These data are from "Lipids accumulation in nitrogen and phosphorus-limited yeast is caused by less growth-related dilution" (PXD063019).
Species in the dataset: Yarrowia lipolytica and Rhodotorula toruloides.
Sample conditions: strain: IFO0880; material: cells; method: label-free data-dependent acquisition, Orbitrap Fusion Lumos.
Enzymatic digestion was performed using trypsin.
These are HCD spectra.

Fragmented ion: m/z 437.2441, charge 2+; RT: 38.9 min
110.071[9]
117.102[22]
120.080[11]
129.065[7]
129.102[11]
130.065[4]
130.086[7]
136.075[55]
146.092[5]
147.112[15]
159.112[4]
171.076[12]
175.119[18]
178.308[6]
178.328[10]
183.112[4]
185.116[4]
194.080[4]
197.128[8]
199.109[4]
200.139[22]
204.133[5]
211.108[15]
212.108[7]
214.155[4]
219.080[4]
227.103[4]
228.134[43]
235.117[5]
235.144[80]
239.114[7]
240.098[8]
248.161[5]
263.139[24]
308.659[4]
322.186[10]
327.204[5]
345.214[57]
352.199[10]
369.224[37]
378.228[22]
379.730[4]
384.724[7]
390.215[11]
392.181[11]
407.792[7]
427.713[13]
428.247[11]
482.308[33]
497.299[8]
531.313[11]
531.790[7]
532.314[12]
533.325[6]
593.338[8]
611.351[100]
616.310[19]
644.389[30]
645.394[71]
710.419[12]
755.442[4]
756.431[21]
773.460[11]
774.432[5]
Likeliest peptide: YVELPPR (98%)
Chemical formula: C41H64N10O11; Monoisotopic mass: 872.4756 Da; Matched intensity: 38%; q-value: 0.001; Precursor neutral mass: 872.474 Da; Stretches of unproven order: none
What each peak is: 175.119 y_1, 369.224 y_3, 482.308 y_4, 611.351 y_5, 710.419 y_6, 263.139 b_2, 392.181 b_3, 352.199 y_3-NH3, 593.338 y_5-H2O, 235.144 a_2, 136.075 Y immonium